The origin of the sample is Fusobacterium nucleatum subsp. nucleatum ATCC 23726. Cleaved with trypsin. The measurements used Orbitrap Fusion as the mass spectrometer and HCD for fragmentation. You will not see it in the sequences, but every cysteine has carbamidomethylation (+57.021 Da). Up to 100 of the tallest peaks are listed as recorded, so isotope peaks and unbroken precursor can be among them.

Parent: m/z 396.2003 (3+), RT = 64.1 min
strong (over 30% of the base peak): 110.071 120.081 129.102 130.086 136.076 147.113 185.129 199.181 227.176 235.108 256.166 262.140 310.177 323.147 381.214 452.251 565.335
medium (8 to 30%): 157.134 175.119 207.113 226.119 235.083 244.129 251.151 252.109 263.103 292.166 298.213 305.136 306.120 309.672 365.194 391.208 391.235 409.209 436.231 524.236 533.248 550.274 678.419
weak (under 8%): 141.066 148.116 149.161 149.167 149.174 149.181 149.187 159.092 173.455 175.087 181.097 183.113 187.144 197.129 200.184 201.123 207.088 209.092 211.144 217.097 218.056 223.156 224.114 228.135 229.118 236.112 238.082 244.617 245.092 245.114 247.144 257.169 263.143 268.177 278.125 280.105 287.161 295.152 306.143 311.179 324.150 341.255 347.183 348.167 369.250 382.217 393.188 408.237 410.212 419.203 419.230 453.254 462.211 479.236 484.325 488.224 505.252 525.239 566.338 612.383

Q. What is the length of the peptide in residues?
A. 10 residues in total.

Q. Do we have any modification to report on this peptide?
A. No, none to report.

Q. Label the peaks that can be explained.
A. 147.113 y1+ | 262.140 y2+ | 409.209 y3+ | 524.236 y4+ | 323.147 b3+ | 436.231 b4+ | 550.274 b5+ | 129.102 y1-H2O+ | 130.086 y1-NH3+ | 244.129 y2-H2O+ | 245.114 y2-NH3+ | 305.136 b3-H2O+ | 306.120 b3-NH3+ | 419.203 b4-NH3+ | 533.248 b5-NH3+ | 295.152 a3+ | 408.237 a4+ | 365.194 int(NHL) | 479.236 int(NHLN) | 110.071 immonium H | 120.081 immonium F | 148.116 y1+ M+1 | 263.143 y2+ M+1 | 324.150 b3+ M+1 | 410.212 y3+ M+1 | 525.239 y4+ M+1

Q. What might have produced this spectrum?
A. ANHLNLDFDK
Assignment confidence: near certain
Close rivals: -
Apparently also in the isolation window: IILAAYK, charge 2, m/z 396.26; its peaks: 227.176 b2+ | 310.177 y2+ | 381.214 y3+ | 452.251 y4+ | 565.335 y5+ | 678.419 y6+